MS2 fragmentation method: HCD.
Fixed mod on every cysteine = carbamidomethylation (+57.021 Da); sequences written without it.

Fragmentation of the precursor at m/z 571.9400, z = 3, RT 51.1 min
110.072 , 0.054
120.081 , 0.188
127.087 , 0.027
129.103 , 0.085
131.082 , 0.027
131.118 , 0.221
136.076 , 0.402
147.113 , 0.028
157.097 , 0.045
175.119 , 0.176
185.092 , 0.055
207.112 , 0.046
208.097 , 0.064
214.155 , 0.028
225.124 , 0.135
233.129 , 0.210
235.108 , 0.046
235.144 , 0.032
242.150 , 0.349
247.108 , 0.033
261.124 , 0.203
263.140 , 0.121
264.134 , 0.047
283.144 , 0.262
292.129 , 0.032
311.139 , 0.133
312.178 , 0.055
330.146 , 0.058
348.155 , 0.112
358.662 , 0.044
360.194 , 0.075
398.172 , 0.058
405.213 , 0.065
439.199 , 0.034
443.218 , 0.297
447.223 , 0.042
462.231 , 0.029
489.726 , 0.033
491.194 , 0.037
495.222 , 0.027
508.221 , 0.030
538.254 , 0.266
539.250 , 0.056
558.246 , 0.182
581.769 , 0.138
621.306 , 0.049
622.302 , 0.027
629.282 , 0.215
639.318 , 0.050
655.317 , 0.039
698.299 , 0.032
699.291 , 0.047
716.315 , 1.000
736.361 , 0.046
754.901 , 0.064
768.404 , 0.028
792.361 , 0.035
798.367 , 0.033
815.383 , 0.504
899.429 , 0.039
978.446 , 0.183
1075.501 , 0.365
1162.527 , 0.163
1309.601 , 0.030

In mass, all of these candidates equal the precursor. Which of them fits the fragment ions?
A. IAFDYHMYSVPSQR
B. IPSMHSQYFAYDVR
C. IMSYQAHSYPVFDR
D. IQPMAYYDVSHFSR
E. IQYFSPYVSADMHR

Choose E, IQYFSPYVSADMHR. Matched fragment ions of the b and y series: 2 for A, 3 for B, 2 for C, 2 for D and 20 for E.

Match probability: 0.99
Fragment ions: immonium H 110.072; immonium F 120.081; immonium Y 136.076; int. SP-28 157.097; y1 175.119; int. SP 185.092; int. FS-28 207.112; a2 214.155; b2-17 225.124; int. PY-28 233.129; int. FS 235.108; int. YV-28 235.144; b2 242.150; int. PY 261.124; int. YV 263.140; int. QY-28 264.134; int. YF-28 283.144; int. QY 292.129; int. YF 311.139; y2 312.178; int. SPY-18 330.146; int. SPY 348.155; y6^2+ 358.662; int. PYV 360.194; int. YFS 398.172; b3 405.213; int. QYF 439.199; y3 443.218; int. SPYV 447.223; y8^2+ 489.726; int. YFSP 495.222; y9^2+ 538.254; y4 558.246; y10^2+ 581.769; b5-18 621.306; y5 629.282; b5 639.318; y6-18 698.299; y6-17 699.291; y6 716.315; b6 736.361; y7 815.383; b7 899.429; y8 978.446; y9 1075.501; y10 1162.527; y11 1309.601